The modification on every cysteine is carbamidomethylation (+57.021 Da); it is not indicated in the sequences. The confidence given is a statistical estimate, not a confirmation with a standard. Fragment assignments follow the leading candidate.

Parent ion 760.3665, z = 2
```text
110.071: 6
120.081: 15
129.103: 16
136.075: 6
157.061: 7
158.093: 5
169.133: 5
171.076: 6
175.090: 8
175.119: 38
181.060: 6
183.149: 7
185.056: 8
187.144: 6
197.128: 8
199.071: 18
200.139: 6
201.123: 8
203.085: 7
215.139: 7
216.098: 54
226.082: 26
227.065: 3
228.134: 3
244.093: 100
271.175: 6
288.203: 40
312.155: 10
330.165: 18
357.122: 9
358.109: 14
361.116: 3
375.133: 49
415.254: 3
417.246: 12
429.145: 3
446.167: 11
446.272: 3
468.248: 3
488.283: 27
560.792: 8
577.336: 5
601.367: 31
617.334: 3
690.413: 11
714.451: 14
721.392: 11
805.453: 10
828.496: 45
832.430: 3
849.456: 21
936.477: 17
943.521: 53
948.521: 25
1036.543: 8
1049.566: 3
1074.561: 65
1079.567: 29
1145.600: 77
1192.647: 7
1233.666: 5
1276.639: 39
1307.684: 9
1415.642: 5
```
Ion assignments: {"y1-NH3": 158.093, "internal MA-CO": 175.090, "y1": 175.119, "internal NL-CO": 200.139, "internal MA": 203.085, "a2": 216.098, "b2-H2O": 226.082, "b2-NH3": 227.065, "internal NL": 228.134, "b2": 244.093, "y2-NH3": 271.175, "y2": 288.203, "b3-H2O": 357.122, "b3-NH3": 358.109, "internal MDN": 361.116, "b3": 375.133, "y3": 417.246, "b4-NH3": 429.145, "b4": 446.167, "y4": 488.283, "y5": 601.367, "y6": 714.451, "y7": 828.496, "y8": 943.521, "y9": 1074.561, "y10": 1145.600, "y11": 1276.639}
Leading candidate: NEMAMDNLLAEIR
Certainty: very high, 99%
Chemical formula: C62H106N18O22S2
Precursor mass error: +0.9 ppm
Cleavages seen: 11 of 12
Measured neutral mass: 1518.718 Da

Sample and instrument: The material is from Dreissena polymorpha. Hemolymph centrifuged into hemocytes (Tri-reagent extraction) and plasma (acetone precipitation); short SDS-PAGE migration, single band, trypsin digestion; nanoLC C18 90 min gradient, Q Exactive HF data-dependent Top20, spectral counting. Digest: trypsin. Spectrometer: Q Exactive HF.